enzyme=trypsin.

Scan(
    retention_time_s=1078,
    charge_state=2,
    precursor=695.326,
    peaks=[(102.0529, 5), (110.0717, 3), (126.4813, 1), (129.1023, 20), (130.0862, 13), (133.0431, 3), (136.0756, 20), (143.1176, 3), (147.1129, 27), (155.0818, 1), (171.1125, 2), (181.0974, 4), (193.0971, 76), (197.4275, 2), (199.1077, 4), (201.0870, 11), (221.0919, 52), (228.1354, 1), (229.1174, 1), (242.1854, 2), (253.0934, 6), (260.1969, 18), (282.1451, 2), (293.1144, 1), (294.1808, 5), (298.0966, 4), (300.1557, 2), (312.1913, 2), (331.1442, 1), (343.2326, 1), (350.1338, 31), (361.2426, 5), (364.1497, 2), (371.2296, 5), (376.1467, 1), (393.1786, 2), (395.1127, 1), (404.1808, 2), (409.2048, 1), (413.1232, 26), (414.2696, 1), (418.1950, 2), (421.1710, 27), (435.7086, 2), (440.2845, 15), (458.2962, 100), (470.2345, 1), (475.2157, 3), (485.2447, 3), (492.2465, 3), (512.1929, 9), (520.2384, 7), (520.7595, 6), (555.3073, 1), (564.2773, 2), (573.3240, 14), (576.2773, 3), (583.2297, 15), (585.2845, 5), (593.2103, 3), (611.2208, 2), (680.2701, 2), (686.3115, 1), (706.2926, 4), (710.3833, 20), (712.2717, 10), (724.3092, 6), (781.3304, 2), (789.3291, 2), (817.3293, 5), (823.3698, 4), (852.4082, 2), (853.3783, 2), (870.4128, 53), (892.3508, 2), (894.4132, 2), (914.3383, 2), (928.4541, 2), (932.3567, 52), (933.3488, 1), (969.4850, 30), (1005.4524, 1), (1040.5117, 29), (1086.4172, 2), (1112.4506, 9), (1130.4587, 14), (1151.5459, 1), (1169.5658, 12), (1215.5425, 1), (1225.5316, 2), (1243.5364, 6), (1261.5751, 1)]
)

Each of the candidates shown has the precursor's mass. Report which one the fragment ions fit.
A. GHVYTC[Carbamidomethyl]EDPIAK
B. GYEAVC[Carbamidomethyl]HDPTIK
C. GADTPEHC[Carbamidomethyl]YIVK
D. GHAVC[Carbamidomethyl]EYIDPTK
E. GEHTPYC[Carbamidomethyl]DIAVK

The answer is B. Matching b and y ions: 2 for A, 23 for B, 3 for C, 4 for D and 2 for E.

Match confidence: confident
Assigned peaks: immonium H = 110.0717 | y1-18 = 129.1023 | y1-17 = 130.0862 | immonium C(cam) = 133.0431 | immonium Y = 136.0756 | AV-28 internal = 143.1176 | y1 = 147.1129 | AV internal = 171.1125 | PT-18 internal = 181.0974 | a2 = 193.0971 | PT internal = 199.1077 | EA internal = 201.0870 | b2 = 221.0919 | y2-18 = 242.1854 | HD internal = 253.0934 | y2 = 260.1969 | EAV-18 internal = 282.1451 | YE internal = 293.1144 | PTI-18 internal = 294.1808 | C[Carbamidomethyl]H internal = 298.0966 | EAV internal = 300.1557 | PTI internal = 312.1913 | AVC[Carbamidomethyl] internal = 331.1442 | y3-18 = 343.2326 | b3 = 350.1338 | y3 = 361.2426 | YEA internal = 364.1497 | a4 = 393.1786 | C[Carbamidomethyl]HD internal = 413.1232 | b4 = 421.1710 | y7(2+) = 435.7086 | y4-18 = 440.2845 | y4 = 458.2962 | y8(2+) = 485.2447 | a5 = 492.2465 | VC[Carbamidomethyl]HD internal = 512.1929 | b5 = 520.2384 | y9(2+) = 520.7595 | y5 = 573.3240 | y10-18(2+) = 576.2773 | y10(2+) = 585.2845 | b6 = 680.2701 | y6 = 710.3833 | a7 = 789.3291 | b7 = 817.3293 | y7-18 = 852.4082 | y7 = 870.4128 | b8-18 = 914.3383 | b8 = 932.3567 | y8 = 969.4850 | y9 = 1040.5117 | b10-18 = 1112.4506 | b10 = 1130.4587 | y10-18 = 1151.5459 | y10 = 1169.5658 | a11 = 1215.5425 | b11-18 = 1225.5316 | b11 = 1243.5364